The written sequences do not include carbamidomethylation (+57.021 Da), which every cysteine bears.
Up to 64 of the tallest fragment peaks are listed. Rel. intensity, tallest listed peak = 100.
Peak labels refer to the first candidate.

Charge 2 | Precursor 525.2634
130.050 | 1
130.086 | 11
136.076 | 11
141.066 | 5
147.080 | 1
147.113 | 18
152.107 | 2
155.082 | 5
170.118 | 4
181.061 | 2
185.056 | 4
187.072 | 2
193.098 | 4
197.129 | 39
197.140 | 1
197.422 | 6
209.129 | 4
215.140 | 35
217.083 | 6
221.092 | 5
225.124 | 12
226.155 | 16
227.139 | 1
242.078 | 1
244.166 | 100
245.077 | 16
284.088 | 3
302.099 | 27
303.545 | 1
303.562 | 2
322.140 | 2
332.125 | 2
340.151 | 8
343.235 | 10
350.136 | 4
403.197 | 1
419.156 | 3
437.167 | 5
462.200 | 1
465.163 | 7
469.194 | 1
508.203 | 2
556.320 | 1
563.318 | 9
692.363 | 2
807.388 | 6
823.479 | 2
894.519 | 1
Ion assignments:
y1: 147.113
y2: 244.166
y3: 343.235
y5: 563.318
y6: 692.363
y7: 807.388
y1-NH3: 130.086
y2-H2O: 226.155
y2-NH3: 227.139
b2-H2O: 225.124
b3-H2O: 340.151
b4-H2O: 469.194
a2: 215.140
internal EG: 187.072
internal GY-CO: 193.098
internal VP: 197.129
internal DE-CO: 217.083
internal GY: 221.092
internal DE: 245.077
internal DEG-H2O: 284.088
internal DEG: 302.099
internal EGY-H2O: 332.125
internal EGY: 350.136
internal DEGY: 465.163
immonium Y: 136.076
Candidate: ELDEGYVPK [99%]
PTMs: none | Mass error: +4.3 ppm | Intensity explained: 86% | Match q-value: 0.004 | Neutral mass: 1048.512 Da | Peptide ends: one end was not made by the enzyme

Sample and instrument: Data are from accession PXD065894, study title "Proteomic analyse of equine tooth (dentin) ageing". Origin (species): Equus caballus. The protein sample was treated with trypsin for digestion. MS used: Q Exactive HF.